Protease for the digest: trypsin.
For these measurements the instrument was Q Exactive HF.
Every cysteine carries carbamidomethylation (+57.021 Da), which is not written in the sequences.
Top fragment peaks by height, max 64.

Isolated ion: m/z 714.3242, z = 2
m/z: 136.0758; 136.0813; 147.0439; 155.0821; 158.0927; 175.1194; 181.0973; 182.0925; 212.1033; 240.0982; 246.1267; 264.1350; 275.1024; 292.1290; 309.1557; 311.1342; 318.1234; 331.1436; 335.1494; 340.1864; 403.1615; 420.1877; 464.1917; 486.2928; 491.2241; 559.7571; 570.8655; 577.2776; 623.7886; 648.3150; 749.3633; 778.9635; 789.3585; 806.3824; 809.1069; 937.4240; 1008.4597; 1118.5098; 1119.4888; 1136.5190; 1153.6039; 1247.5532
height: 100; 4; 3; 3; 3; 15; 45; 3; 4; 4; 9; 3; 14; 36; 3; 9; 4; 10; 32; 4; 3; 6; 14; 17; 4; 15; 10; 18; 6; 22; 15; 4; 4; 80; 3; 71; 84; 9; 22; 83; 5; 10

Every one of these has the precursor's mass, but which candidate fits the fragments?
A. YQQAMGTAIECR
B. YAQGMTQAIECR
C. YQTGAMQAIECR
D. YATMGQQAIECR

The answer is A, YQQAMGTAIECR. Matched b and y ions: 13 for A, 7 for B, 7 for C and 5 for D.

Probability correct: 99%
Assigned peaks: 136.0758 [Imm-Y] | 158.0927 [y1-NH3] | 175.1194 [y1] | 264.1350 [a2] | 275.1024 [b2-NH3] | 292.1290 [b2] | 318.1234 [y2-NH3] | 331.1436 [int QAM] | 335.1494 [y2] | 403.1615 [b3-NH3] | 420.1877 [b3] | 464.1917 [y3] | 491.2241 [b4] | 559.7571 [y10-H2O²⁺] | 577.2776 [y4] | 623.7886 [y11-H2O²⁺] | 648.3150 [y5] | 749.3633 [y6] | 789.3585 [y7-NH3] | 806.3824 [y7] | 937.4240 [y8] | 1008.4597 [y9] | 1118.5098 [y10-H2O] | 1119.4888 [y10-NH3] | 1136.5190 [y10] | 1247.5532 [y11-NH3]